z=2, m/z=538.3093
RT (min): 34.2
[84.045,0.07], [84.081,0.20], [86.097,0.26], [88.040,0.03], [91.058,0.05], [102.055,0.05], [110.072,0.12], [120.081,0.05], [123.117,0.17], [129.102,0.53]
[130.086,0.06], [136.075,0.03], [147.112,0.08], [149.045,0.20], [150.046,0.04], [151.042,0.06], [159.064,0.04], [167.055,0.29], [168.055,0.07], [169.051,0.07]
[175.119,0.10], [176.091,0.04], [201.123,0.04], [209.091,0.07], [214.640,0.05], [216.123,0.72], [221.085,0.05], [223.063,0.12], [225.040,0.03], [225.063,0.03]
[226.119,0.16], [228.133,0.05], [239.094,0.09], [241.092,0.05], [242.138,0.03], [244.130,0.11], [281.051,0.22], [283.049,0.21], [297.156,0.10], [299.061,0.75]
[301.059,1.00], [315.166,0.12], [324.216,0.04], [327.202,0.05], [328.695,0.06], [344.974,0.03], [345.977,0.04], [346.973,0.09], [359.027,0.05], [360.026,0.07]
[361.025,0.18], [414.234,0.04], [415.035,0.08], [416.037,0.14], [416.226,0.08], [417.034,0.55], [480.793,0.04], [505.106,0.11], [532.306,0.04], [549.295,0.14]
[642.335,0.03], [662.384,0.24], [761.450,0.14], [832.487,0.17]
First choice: DKAVLSSLSR, probability 0.99
PTMs: none; Elemental formula: C45H82N14O16; Precursor mass error: +0.7 ppm; Bonds covered: 6 of 9; From protein: HECT domain E3 ubiquitin protein ligase 4 (Hectd4, E9Q2E4); Position in protein: 3781-3790; Species: Mus musculus; Neutral mass: 1074.604 Da; Residues the ladder does not order: S6-S9
Annotated peaks:
86.10 L/I immonium
662.38 y6
84.08 K-17 immonium
832.49 y8
226.12 b2-18
761.45 y7
549.30 y5
315.17 b3
244.13 b2
175.12 y1
297.16 b3-18
414.23 b4
480.79 y9^2
88.04 a1

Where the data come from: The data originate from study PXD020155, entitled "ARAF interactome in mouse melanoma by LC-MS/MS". The sample was taken from Mus musculus. Sample conditions: strain: NRAS-mutated mouse melanoma cells; material: cultured melanoma cells; medium: HAM F-12 with 10% fetal bovine serum; extract: anti-ARAF immunoprecipitation, on-bead tryptic digest. Proteolysis: trypsin. Acquisition: HCD on Q Exactive HF-X.